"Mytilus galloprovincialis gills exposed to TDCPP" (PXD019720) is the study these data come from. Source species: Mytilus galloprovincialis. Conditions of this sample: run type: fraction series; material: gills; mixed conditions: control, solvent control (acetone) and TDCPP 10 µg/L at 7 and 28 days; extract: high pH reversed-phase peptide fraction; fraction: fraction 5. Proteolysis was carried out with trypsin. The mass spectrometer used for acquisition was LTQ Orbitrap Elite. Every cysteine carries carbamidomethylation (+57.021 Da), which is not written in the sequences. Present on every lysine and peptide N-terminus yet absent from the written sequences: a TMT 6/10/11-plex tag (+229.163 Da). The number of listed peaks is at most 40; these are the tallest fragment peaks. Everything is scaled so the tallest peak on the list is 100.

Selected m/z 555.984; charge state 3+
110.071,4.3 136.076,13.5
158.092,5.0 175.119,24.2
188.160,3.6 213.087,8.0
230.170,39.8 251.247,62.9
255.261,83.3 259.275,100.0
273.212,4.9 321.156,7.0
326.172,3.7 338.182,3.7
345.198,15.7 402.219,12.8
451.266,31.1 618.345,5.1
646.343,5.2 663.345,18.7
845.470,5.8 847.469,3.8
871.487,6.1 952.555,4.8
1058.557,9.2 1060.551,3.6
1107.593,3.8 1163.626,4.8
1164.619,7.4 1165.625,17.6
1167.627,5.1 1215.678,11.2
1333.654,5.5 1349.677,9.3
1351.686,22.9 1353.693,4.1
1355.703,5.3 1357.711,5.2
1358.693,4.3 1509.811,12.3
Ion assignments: 175.12 is y1 +R, 338.18 is y2 +Y, 451.27 is y3 +I, 663.35 is y5 +PD, 345.20 is b1 +D, 402.22 is b2 +G, 646.34 is b4 +PF, 1215.68 is b7 +KPD, 158.09 is y1-NH3, 321.16 is y2-NH3, 618.35 is a4, 326.17 is internal-PDI, 136.08 is Imm-Y, 230.17 is intact tag
Suggested sequence: DGPFKPDIYR
Assignment confidence: confident, 99%
Mods: only the fixed ones
Calculated mass: 1664.9292 Da
Share of listed intensity explained: 33%
Cleavages seen: 7 of 9
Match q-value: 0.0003
From protein: Adenosylhomocysteinase (MGAL_10B091492, A0A8B6DSL8)
Location: 423-432
Precursor neutral mass: 1664.930 Da